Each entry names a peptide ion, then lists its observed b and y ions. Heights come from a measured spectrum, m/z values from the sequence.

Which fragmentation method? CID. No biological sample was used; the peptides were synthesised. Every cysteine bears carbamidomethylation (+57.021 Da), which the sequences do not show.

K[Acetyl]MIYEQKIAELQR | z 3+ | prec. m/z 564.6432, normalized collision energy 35
175.119: 1 "y1+",
302.153: 13 "b2+",
303.178: 3 "y2+",
365.216: 1 "y6++",
415.237: 14 "b3+",
416.262: 10 "y3+",
418.205: 2 "b6++",
429.264: 4 "y7++",
482.252: 4 "b7++",
493.293: 11 "y8++",
538.794: 8 "b8++",
545.304: 16 "y4+",
557.814: 4 "y9++",
578.301: 2 "b4+",
616.341: 30 "y5+",
639.346: 50 "y10++",
695.888: 100 "y11++",
707.343: 6 "b5+",
729.425: 13 "y6+",
759.405: 3 "b12++",
761.408: 27 "y12++",
835.402: 8 "b6+",
857.520: 1 "y7+",
963.497: 6 "b7+"

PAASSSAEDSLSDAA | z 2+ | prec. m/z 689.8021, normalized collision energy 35
240.134: 14 "b3+",
327.166: 21 "b4+",
363.151: 29 "y4+",
414.198: 14 "b5+",
476.235: 21 "y5+",
501.230: 29 "b6+",
563.267: 50 "y6+",
572.267: 64 "b7+",
678.294: 50 "y7+",
701.310: 100 "b8+",
807.337: 43 "y8+",
816.337: 71 "b9+",
878.374: 29 "y9+",
903.369: 29 "b10+",
965.406: 14 "y10+",
1016.453: 100 "b11+",
1052.438: 14 "y11+",
1103.485: 29 "b12+",
1139.470: 14 "y12+",
1218.512: 50 "b13+"

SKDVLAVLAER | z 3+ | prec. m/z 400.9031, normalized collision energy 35
175.119: 9 "y1+",
188.103: 2 "y3++",
215.618: 11 "b4++",
216.134: 4 "b2+",
244.645: 40 "y4++",
272.160: 5 "b5++",
294.179: 35 "y5++",
304.162: 23 "y2+",
307.679: 12 "b6++",
329.698: 11 "y6++",
331.161: 1 "b3+",
357.213: 85 "b7++",
375.199: 100 "y3+",
386.240: 4 "y7++",
413.755: 80 "b8++",
430.230: 3 "b4+",
435.774: 2 "y8++",
449.274: 16 "b9++",
488.283: 77 "y4+",
513.795: 2 "b10++",
543.314: 12 "b5+",
557.335: 12 "y10++",
587.351: 16 "y5+",
614.351: 35 "b6+",
658.388: 5 "y6+",
713.419: 39 "b7+"

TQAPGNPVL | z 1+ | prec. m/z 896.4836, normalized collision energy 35
301.151: 3 "b3+",
328.223: 5 "y3+",
442.266: 2 "y4+",
569.268: 24 "b6+",
596.340: 100 "y6+",
666.321: 2 "b7+",
667.377: 49 "y7+",
765.389: 37 "b8+"

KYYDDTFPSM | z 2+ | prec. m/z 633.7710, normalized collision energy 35
237.090: 4 "y2+",
334.143: 61 "y3+",
455.229: 3 "b3+",
467.203: 1 "b7++",
481.212: 9 "y4+",
515.729: 4 "b8++",
559.245: 5 "b9++",
570.256: 6 "b4+",
582.259: 1 "y5+",
685.283: 3 "b5+",
697.286: 2 "y6+",
786.330: 9 "b6+",
812.313: 2 "y7+",
933.399: 100 "b7+",
975.376: 1 "y8+",
1117.484: 9 "b9+"

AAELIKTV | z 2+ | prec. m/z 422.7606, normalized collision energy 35
143.081: 32 "b2+",
219.134: 77 "y2+",
272.124: 40 "b3+",
313.697: 2 "b6++",
347.229: 85 "y3+",
351.723: 55 "y6++",
364.221: 12 "b7++",
385.208: 73 "b4+",
387.242: 5 "y7++",
460.313: 100 "y4+",
498.292: 95 "b5+",
573.397: 73 "y5+",
626.387: 45 "b6+",
702.440: 75 "y6+",
727.435: 62 "b7+",
773.477: 2 "y7+"

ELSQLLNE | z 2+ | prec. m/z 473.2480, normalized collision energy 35
148.060: 9 "y1+",
262.103: 100 "y2+",
375.187: 12 "y3+",
458.225: 2 "b4+",
571.309: 5 "b5+",
684.393: 33 "b6+",
798.436: 12 "b7+"

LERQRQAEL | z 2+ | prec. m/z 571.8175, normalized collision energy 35
243.134: 5 "b2+",
342.201: 4 "b5++",
399.235: 1 "b3+",
406.230: 4 "b6++",
441.749: 3 "b7++",
450.754: 34 "y7++",
506.270: 42 "b8++",
515.275: 100 "y8++",
527.294: 7 "b4+",
616.341: 2 "y5+",
683.395: 4 "b5+",
744.400: 5 "y6+",
882.490: 2 "b7+"

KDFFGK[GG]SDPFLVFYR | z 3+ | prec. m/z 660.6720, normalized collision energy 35
243.129: 10 "y3++",
244.129: 8 "b2+",
298.147: 2 "b5++",
338.182: 13 "y2+",
349.205: 1 "y5++",
391.198: 8 "b3+",
419.216: 10 "b6++",
422.739: 2 "y6++",
462.732: 8 "b7++",
471.266: 100 "y7++",
485.251: 49 "y3+",
520.246: 54 "b8++",
528.779: 7 "y8++",
538.266: 23 "b4+",
568.772: 20 "b9++",
572.295: 11 "y9++",
584.319: 75 "y4+",
595.287: 18 "b5+",
642.306: 75 "b10++",
693.364: 4 "y10++",
697.403: 61 "y5+",
698.848: 56 "b11++",
721.875: 10 "y11++",
748.383: 20 "b12++",
795.409: 8 "y12++",
821.917: 11 "b13++",
837.425: 8 "b6+",
844.472: 17 "y6+",
868.943: 15 "y13++",
903.448: 5 "b14++",
924.457: 7 "b7+",
926.457: 17 "y14++",
941.524: 47 "y7+",
1039.484: 53 "b8+",
1056.551: 4 "y8+",
1136.537: 1 "b9+",
1143.583: 5 "y9+"

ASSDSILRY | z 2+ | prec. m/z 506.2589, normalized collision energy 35
159.076: 8 "b2+",
182.081: 44 "y1+",
338.182: 56 "y2+",
361.135: 15 "b4+",
415.722: 67 "b8++",
427.224: 17 "y7++",
448.167: 12 "b5+",
451.266: 75 "y3+",
470.740: 10 "y8++",
561.251: 27 "b6+",
564.350: 23 "y4+",
651.382: 29 "y5+",
674.336: 17 "b7+",
766.409: 15 "y6+",
830.437: 100 "b8+",
853.441: 44 "y7+"

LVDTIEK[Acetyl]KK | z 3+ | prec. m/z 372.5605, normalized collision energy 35
147.113: 4 "y1+",
213.160: 9 "b2+",
223.160: 2 "y3++",
275.208: 2 "y2+",
328.187: 2 "b3+",
344.224: 7 "y5++",
394.747: 4 "y6++",
445.313: 1 "y3+",
452.261: 100 "y7++",
485.284: 2 "b8++",
501.795: 34 "y8++",
574.356: 2 "y4+"

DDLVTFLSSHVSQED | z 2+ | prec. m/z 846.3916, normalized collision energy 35
263.087: 5 "y2+",
344.145: 7 "b3+",
391.146: 8 "y3+",
443.214: 10 "b4+",
444.688: 4 "y8++",
478.178: 12 "y4+",
501.230: 1 "y9++",
544.261: 3 "b5+",
558.272: 6 "b10++",
577.246: 9 "y5+",
607.806: 8 "b11++",
625.288: 2 "y11++",
651.322: 11 "b12++",
674.823: 8 "y12++",
691.330: 8 "b6+",
714.305: 14 "y6+",
715.352: 21 "b13++",
731.365: 8 "y13++",
779.873: 100 "b14++",
788.878: 12 "y14++",
801.337: 34 "y7+",
804.414: 38 "b7+",
888.369: 37 "y8+",
891.446: 10 "b8+",
978.478: 4 "b9+",
1001.453: 18 "y9+",
1115.537: 24 "b10+",
1148.522: 10 "y10+",
1214.605: 47 "b11+",
1249.570: 19 "y11+",
1301.637: 43 "b12+",
1348.638: 3 "y12+",
1429.696: 48 "b13+",
1461.722: 3 "y13+"

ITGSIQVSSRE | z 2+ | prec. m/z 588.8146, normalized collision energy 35
215.139: 15 "b2+",
272.160: 2 "b3+",
304.162: 9 "y2+",
353.180: 4 "y6++",
359.193: 15 "b4+",
391.194: 31 "y3+",
409.722: 5 "y7++",
453.238: 3 "y8++",
472.277: 19 "b5+",
478.226: 100 "y4+",
481.749: 9 "y9++",
515.288: 93 "b10++",
532.273: 38 "y10++",
577.294: 43 "y5+",
600.335: 9 "b6+",
699.404: 28 "b7+",
705.353: 92 "y6+",
786.436: 8 "b8+",
818.437: 26 "y7+",
873.468: 3 "b9+",
905.469: 8 "y8+",
962.490: 82 "y9+",
1029.569: 10 "b10+",
1063.538: 11 "y10+"

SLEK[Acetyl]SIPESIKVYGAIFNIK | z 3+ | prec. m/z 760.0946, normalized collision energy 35
330.166: 2 "b3+",
350.697: 1 "b6++",
374.240: 1 "y3+",
463.745: 4 "b8++",
500.271: 9 "b4+",
521.308: 3 "y4+",
576.842: 6 "y10++",
587.304: 3 "b5+",
627.851: 1 "b11++",
633.384: 2 "y11++",
634.392: 3 "y5+",
676.900: 7 "y12++",
700.388: 5 "b6+",
705.429: 2 "y6+",
741.422: 6 "y13++",
789.948: 100 "y14++",
822.946: 1 "b15++",
846.490: 20 "y15++",
890.006: 69 "y16++",
925.514: 8 "y8+",
926.483: 4 "b8+",
953.022: 2 "b17++",
975.059: 37 "y17++",
1024.583: 5 "y9+",
1039.580: 29 "y18++",
1066.586: 4 "b19++",
1126.599: 1 "b10+"